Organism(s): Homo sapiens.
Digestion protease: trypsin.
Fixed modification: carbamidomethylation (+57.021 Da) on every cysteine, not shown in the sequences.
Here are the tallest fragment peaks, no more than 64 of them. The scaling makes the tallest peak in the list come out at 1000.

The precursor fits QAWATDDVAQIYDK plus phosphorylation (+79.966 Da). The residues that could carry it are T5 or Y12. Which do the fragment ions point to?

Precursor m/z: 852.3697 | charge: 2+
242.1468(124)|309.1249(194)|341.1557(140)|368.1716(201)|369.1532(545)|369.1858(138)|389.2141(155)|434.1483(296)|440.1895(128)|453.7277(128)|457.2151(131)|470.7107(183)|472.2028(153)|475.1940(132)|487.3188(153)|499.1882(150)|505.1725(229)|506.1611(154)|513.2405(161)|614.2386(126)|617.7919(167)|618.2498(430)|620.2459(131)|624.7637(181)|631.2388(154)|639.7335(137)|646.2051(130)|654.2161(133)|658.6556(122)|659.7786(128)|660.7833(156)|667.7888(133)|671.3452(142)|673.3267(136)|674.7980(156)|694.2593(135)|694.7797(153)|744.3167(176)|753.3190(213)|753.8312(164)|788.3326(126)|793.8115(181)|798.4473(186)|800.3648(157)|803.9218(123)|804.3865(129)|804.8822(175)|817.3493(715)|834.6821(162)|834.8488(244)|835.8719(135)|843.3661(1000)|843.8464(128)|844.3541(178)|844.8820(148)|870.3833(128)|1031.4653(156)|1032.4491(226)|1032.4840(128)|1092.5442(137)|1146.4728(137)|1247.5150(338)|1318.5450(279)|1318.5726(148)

The modified site is Y12, giving QAWATDDVAQIY(ph)DK. The ion evidence from y(3) at 505.1725, y(4) at 618.2498 and y(6) at 817.3493 matches a modified Y12 and not a modification on T5.

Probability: 0.99
Fragment ions: 505.1725 [y(3) +Y(ph)DK] | 618.2498 [y(4) +I] | 817.3493 [y(6) +AQ] | 1146.4728 [y(9) +DDV] | 1247.5150 [y(10) +T] | 1318.5450 [y(11) +A] | 659.7786 [y(11) 2+] | 457.2151 [b(4)] | 788.3326 [b(7) +TDD] | 744.3167 [y(12)-NH3 2+] | 368.1716 [b(3)-H2O] | 369.1532 [b(3)-NH3] | 440.1895 [b(4)-NH3] | 843.3661 [precursor-H2O 2+] | 843.8464 [precursor-NH3 2+] | 844.3541 [precursor-NH3 2+ M+1]